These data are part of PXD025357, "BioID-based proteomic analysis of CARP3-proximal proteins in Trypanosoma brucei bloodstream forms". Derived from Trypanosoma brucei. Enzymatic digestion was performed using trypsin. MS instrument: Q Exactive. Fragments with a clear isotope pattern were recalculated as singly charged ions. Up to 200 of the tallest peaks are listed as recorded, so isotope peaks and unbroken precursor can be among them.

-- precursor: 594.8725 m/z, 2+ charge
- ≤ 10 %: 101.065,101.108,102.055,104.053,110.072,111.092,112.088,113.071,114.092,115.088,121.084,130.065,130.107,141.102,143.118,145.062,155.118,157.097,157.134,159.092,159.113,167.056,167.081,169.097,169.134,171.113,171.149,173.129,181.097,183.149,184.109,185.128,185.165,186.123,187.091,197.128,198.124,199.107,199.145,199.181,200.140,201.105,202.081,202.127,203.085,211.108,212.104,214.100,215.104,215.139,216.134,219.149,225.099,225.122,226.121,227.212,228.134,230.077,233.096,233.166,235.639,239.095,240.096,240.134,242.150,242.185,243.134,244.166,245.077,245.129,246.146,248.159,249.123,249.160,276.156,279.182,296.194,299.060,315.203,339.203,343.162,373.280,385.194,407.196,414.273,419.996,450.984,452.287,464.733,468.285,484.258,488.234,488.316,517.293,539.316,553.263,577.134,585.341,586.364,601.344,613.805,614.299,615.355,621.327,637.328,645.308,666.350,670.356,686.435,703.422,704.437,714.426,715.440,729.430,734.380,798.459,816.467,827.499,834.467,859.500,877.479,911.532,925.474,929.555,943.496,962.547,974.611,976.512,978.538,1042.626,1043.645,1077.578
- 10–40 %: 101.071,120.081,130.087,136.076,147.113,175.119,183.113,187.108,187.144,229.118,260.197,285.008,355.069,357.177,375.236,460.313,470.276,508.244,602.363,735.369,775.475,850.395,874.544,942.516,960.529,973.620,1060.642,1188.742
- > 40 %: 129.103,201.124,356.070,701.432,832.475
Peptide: KSVVAMLSLLK (0.99)
Modifications: none; Theoretical neutral mass: 1187.7312 Da; Mass error: -0.6 ppm; Matched intensity: 30%; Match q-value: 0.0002; Order taken from the database: M6-L7
Fragment ions:
y1	147.11
y2	260.20
y3	373.28
y4	460.31
y6	704.44
y7	775.48
y8	874.54
y9	973.62
y10	1060.64
b2	216.13
b3	315.20
b4	414.27
b7	729.43
b8	816.47
b9	929.56
b10	1042.63
y1-H2O	129.10
y1-NH3	130.09
y2-H2O	242.19
y6-H2O	686.44
b2-H2O	198.12
b2-NH3	199.11
b5-NH3	468.29
b8-H2O	798.46
b9-H2O	911.53
a1	101.11
p-NH3^2+	586.36
p	1188.74
Imm-M	104.05
y1-H2O isotope	130.11